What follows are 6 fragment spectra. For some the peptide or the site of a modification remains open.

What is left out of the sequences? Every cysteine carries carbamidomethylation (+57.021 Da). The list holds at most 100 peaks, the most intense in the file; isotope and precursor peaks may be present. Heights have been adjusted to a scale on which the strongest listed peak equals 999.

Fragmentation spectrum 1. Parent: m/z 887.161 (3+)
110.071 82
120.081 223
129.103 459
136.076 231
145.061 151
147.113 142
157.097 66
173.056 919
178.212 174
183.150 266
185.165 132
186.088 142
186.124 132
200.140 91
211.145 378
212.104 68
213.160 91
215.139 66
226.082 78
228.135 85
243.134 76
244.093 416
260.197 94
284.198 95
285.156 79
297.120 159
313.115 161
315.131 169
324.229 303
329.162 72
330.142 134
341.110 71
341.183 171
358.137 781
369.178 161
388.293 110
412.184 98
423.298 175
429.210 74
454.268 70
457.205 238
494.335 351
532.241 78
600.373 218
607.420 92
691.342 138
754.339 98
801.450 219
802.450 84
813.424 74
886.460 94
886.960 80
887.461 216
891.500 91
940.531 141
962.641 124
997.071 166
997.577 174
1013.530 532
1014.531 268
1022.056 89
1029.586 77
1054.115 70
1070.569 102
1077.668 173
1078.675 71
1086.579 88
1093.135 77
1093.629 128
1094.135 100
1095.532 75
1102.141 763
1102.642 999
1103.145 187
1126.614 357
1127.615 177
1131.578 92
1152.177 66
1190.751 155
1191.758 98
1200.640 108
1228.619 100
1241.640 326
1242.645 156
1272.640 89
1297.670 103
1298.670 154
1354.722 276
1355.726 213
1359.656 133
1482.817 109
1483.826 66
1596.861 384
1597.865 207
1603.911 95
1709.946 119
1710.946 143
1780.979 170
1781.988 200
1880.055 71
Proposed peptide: [Acetyl]-EAN[Deamidated]VPIIVAINKIDLPDSNPDKIK - 0.99
Fragment ions:
- y1-H2O, 129.103
- y1, 147.113
- y2, 260.197
- int(IVA), 284.198
- int(PII), 324.229
- int(PDK), 341.183
- y3, 388.293
- int(VPII), 423.298
- int(PDKI), 454.268
- int(PIIVA), 494.335
- y5, 600.373
- int(PIIVAI), 607.420
- y7, 801.450
- y7 iso1, 802.450
- y17²⁺, 940.531
- y18²⁺, 997.071
- y18²⁺ iso1, 997.577
- y9, 1013.530
- y9 iso1, 1014.531
- b20-NH3²⁺, 1070.569
- y20-H2O²⁺, 1093.135
- y20-NH3²⁺, 1093.629
- y20-NH3²⁺ iso1, 1094.135
- y20²⁺, 1102.141
- y20²⁺ iso1, 1102.642
- y20²⁺ iso2, 1103.145
- y10, 1126.614
- y10 iso1, 1127.615
- b22²⁺, 1200.640
- y11, 1241.640
- y11 iso1, 1242.645
- y12, 1354.722
- y12 iso1, 1355.726
- y13, 1482.817
- y13 iso1, 1483.826
- y14, 1596.861
- y14 iso1, 1597.865
- y15, 1709.946
- y15 iso1, 1710.946
- y16, 1780.979
- y16 iso1, 1781.988
- y17, 1880.055

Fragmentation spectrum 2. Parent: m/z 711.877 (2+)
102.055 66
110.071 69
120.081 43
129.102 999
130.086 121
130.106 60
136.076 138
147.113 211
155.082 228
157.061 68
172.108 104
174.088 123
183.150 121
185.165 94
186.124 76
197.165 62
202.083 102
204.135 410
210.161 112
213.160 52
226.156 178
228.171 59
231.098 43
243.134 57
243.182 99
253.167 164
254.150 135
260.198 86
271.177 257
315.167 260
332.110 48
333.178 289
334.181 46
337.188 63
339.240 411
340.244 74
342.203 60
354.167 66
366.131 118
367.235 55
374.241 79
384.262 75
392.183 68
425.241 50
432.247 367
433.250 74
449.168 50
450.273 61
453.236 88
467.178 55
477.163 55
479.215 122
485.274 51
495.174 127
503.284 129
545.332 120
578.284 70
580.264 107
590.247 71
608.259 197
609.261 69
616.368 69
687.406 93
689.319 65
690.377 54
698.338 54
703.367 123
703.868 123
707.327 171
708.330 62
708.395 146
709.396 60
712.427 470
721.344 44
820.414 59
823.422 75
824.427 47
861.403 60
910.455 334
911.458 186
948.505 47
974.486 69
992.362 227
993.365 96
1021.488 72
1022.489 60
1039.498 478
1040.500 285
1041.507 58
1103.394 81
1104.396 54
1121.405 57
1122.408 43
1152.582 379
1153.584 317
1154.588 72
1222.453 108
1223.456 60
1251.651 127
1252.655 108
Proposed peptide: unknown

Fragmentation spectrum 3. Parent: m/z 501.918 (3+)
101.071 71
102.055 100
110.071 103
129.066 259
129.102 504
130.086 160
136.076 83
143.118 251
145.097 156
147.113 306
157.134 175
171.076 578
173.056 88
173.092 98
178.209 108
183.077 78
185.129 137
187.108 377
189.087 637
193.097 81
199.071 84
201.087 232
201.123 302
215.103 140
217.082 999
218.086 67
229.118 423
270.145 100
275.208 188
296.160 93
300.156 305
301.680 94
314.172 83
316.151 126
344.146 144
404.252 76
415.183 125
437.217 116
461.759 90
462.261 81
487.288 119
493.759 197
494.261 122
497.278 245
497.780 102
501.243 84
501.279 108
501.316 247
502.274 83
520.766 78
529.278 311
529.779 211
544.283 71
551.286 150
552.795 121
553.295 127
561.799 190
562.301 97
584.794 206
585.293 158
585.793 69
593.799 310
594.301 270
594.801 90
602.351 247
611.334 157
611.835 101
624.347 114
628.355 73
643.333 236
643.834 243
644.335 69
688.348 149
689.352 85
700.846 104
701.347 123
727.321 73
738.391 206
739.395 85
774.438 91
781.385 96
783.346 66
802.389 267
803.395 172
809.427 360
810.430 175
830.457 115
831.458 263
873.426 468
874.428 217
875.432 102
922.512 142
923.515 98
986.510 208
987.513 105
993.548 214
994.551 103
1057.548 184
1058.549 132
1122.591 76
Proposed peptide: TDVEALANHM[Oxidation]EKK with an M+2 precursor - 0.99
Fragment ions:
- imm E, 102.055
- imm H, 110.071
- y1-H2O, 129.102
- y1-NH3, 130.086
- y1, 147.113
- a2, 189.087
- b2-H2O, 199.071
- b2, 217.082
- b2 iso1, 218.086
- y2, 275.208
- int(EAL-H2O), 296.160
- int(VEA), 300.156
- int(EAL), 314.172
- b3, 316.151
- int(DVE), 344.146
- y3, 404.252
- int(DVEA), 415.183
- y7²⁺, 437.217
- y8-CH4SO²⁺, 461.759
- y8-CH4SO²⁺ iso1, 462.261
- y4-CH4SO, 487.288
- y8²⁺, 493.759
- y8²⁺ iso1, 494.261
- y9-CH4SO²⁺, 497.278
- y9-CH4SO²⁺ iso1, 497.780
- p³⁺, 501.243
- y9-NH3²⁺, 520.766
- y9²⁺, 529.278
- y9²⁺ iso1, 529.779
- y4, 551.286
- y10-CH4SO²⁺, 561.799
- y10-CH4SO²⁺ iso1, 562.301
- y10-H2O²⁺, 584.794
- y10-H2O²⁺ iso1, 585.293
- y10-H2O²⁺ iso2, 585.793
- y10²⁺, 593.799
- y10²⁺ iso1, 594.301
- y10²⁺ iso2, 594.801
- y11-CH4SO²⁺, 611.334
- y11-CH4SO²⁺ iso1, 611.835
- y5-CH4SO, 624.347
- y11²⁺, 643.333
- y11²⁺ iso1, 643.834
- y11²⁺ iso2, 644.335
- y5, 688.348
- y5 iso1, 689.352
- y12²⁺, 700.846
- y12²⁺ iso1, 701.347
- y6-CH4SO, 738.391
- y6-CH4SO iso1, 739.395
- y6, 802.389
- y6 iso1, 803.395
- y7-CH4SO, 809.427
- y7-CH4SO iso1, 810.430
- y7, 873.426
- y7 iso1, 874.428
- y7 iso2, 875.432
- y8-CH4SO, 922.512
- y8-CH4SO iso1, 923.515
- y8, 986.510
- y8 iso1, 987.513
- y9-CH4SO, 993.548
- y9-CH4SO iso1, 994.551
- y9, 1057.548
- y9 iso1, 1058.549
- y10-CH4SO, 1122.591

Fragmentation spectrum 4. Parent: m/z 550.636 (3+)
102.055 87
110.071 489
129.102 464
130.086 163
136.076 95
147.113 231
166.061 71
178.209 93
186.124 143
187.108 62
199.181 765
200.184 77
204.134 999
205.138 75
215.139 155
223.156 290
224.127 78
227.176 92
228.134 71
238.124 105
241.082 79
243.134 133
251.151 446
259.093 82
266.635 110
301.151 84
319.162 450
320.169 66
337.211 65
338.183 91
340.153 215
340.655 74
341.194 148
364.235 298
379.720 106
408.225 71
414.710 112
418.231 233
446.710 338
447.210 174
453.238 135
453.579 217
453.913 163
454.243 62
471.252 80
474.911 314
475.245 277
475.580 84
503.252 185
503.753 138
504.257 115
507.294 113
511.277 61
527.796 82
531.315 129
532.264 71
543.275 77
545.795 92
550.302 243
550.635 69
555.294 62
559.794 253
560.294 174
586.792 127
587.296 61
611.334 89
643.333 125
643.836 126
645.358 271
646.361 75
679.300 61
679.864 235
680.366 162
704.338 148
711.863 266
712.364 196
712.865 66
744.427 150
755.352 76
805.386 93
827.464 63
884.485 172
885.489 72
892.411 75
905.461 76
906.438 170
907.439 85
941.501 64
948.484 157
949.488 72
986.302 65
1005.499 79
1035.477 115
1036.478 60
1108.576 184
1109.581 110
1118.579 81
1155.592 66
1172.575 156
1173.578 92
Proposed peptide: LIHLSHGM[Oxidation]VNLVDGK with an M+1 precursor - 0.99
Fragment ions:
- imm H, 110.071
- y1-H2O, 129.102
- y1-NH3, 130.086
- y1, 147.113
- y2-H2O, 186.124
- y2-NH3, 187.108
- a2, 199.181
- a2 iso1, 200.184
- y2, 204.134
- y2 iso1, 205.138
- int(IH-CO), 223.156
- b2, 227.176
- int(NL), 228.134
- int(IH), 251.151
- y3-H2O, 301.151
- y3, 319.162
- int(HLS-H2O), 320.169
- int(HLS), 338.183
- b3, 364.235
- b7²⁺, 379.720
- y4, 418.231
- b8²⁺, 453.238
- y13³⁺, 474.911
- int(HLSH), 475.245
- y10-CH4SO²⁺, 511.277
- y5, 531.315
- y10²⁺, 543.275
- p³⁺, 550.302
- p³⁺ iso1, 550.635
- b10²⁺, 559.794
- b10²⁺ iso1, 560.294
- y11²⁺, 586.792
- y11²⁺ iso1, 587.296
- y12-CH4SO²⁺, 611.334
- y12²⁺, 643.333
- y12²⁺ iso1, 643.836
- y6, 645.358
- y6 iso1, 646.361
- y13-CH4SO²⁺, 679.864
- y13-CH4SO²⁺ iso1, 680.366
- y13²⁺, 711.863
- y13²⁺ iso1, 712.364
- y13²⁺ iso2, 712.865
- y7, 744.427
- y8-CH4SO, 827.464
- y9-CH4SO, 884.485
- y9-CH4SO iso1, 885.489
- b8, 905.461
- y9, 948.484
- y9 iso1, 949.488
- y11-CH4SO, 1108.576
- y11-CH4SO iso1, 1109.581
- b10, 1118.579
- y11, 1172.575
- y11 iso1, 1173.578

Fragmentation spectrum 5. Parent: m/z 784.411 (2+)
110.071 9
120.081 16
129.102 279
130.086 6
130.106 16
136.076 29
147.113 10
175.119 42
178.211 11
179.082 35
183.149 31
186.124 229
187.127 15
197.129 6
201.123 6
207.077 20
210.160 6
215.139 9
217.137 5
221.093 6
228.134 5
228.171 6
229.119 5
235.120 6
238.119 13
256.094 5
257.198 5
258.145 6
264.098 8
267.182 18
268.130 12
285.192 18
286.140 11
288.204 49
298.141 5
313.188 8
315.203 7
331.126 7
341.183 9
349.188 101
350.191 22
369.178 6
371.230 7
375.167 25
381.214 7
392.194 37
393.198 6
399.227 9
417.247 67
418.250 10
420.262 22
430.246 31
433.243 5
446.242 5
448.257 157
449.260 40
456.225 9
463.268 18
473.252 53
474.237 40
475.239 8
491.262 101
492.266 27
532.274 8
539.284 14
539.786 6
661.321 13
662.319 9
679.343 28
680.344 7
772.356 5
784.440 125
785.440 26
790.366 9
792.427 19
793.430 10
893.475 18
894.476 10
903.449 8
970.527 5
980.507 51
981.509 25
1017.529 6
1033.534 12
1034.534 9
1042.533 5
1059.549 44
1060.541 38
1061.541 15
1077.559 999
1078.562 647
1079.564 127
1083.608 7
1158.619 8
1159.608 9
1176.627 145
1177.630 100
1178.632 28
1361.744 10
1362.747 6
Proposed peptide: [Acetyl]-YGKVPSTIFDELR with an M+1 precursor - 0.99
Fragment ions:
- imm F, 120.081
- imm Y, 136.076
- y1, 175.119
- int(GK), 186.124
- int(GK) iso1, 187.127
- int(VP), 197.129
- int(TI), 215.139
- int(KV), 228.171
- int(PST-H2O), 268.130
- int(GKV), 285.192
- int(PST), 286.140
- y2, 288.204
- int(PSTI), 399.227
- y3, 417.247
- y3 iso1, 418.250
- y4, 532.274
- y9²⁺, 539.284
- y9²⁺ iso1, 539.786
- int(PSTIFD), 661.321
- int(PSTIFD) iso1, 662.319
- y5, 679.343
- y5 iso1, 680.344
- y6, 792.427
- y6 iso1, 793.430
- y7, 893.475
- y7 iso1, 894.476
- y8, 980.507
- y8 iso1, 981.509
- y9-H2O, 1059.549
- y9-H2O iso1, 1060.541
- y9-H2O iso2, 1061.541
- y9, 1077.559
- y9 iso1, 1078.562
- y9 iso2, 1079.564
- y10-H2O, 1158.619
- y10-NH3, 1159.608
- y10, 1176.627
- y10 iso1, 1177.630
- y10 iso2, 1178.632
- y12, 1361.744
- y12 iso1, 1362.747

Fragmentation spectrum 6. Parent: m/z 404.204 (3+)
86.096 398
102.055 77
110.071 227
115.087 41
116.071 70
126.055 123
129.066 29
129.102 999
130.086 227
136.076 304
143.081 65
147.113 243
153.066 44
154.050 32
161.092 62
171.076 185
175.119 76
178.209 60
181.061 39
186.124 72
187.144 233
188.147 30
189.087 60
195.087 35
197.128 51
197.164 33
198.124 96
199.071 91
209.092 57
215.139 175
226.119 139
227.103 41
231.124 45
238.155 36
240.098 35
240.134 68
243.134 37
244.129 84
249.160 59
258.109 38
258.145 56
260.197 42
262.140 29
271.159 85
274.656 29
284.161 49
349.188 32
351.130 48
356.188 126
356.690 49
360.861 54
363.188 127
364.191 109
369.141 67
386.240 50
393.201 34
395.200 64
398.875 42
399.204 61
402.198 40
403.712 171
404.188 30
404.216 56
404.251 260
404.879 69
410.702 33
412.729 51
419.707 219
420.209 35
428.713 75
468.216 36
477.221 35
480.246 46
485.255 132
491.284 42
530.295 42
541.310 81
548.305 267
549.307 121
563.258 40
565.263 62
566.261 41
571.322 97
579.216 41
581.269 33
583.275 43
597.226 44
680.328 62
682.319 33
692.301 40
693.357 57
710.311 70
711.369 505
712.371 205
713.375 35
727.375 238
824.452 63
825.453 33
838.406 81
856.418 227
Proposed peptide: [Glu->pyro-Glu]-ESSTIYGKTDK - 0.99
Fragment ions:
- imm L/I, 86.096
- imm E, 102.055
- y1-H2O, 129.102
- y1-NH3, 130.086
- imm Y, 136.076
- y1, 147.113
- a2, 171.076
- b2-H2O, 181.061
- b2, 199.071
- y2-H2O, 244.129
- a3, 258.109
- y2, 262.140
- y5²⁺, 274.656
- int(YGK), 349.188
- y6²⁺, 356.188
- y6²⁺ iso1, 356.690
- y3, 363.188
- b4-H2O, 369.141
- int(GKTD), 402.198
- y7²⁺, 412.729
- y4, 491.284
- y5-H2O, 530.295
- y5, 548.305
- y5 iso1, 549.307
- y6-H2O, 693.357
- y6, 711.369
- y6 iso1, 712.371
- y6 iso2, 713.375
- y7, 824.452
- y7 iso1, 825.453

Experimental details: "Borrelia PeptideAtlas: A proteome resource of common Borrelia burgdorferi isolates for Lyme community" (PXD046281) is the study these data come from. The sample was obtained from Borreliella burgdorferi. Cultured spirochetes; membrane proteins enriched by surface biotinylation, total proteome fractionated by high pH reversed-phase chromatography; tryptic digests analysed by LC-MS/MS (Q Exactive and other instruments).